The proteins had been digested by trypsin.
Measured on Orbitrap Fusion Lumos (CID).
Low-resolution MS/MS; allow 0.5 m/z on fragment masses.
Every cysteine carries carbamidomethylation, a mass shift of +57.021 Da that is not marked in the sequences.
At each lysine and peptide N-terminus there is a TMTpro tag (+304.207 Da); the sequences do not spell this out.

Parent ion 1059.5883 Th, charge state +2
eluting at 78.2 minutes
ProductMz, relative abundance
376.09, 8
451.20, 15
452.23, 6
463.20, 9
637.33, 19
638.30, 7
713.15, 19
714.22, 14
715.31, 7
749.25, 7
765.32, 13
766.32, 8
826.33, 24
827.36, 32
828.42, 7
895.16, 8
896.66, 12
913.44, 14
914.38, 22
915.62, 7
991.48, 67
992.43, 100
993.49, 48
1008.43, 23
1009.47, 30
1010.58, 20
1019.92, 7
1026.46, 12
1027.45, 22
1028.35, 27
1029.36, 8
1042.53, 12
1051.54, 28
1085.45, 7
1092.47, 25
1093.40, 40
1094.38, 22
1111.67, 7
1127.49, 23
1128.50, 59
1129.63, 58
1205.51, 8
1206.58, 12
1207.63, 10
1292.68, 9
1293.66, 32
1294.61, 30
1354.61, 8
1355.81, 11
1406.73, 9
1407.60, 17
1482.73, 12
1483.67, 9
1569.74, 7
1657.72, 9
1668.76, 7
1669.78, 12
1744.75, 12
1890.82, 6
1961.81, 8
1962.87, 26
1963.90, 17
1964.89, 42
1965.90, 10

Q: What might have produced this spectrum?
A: ASSYLSLTPEQWK, high

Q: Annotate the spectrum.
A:
376.09  b1
451.20  y1
463.20  b2
637.33  y2
638.30  y2 13C
713.15  b4
765.32  y3
766.32  y3 13C
826.33  b5
913.44  b6
991.48  y5
1008.43  b7-H2O
1026.46  b7
1092.47  y6
1127.49  b8
1205.51  y7
1206.58  b9-H2O
1207.63  b9-H2O 13C
1292.68  y8

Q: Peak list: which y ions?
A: y1, y2, y3, y5, y6, y7 and y8.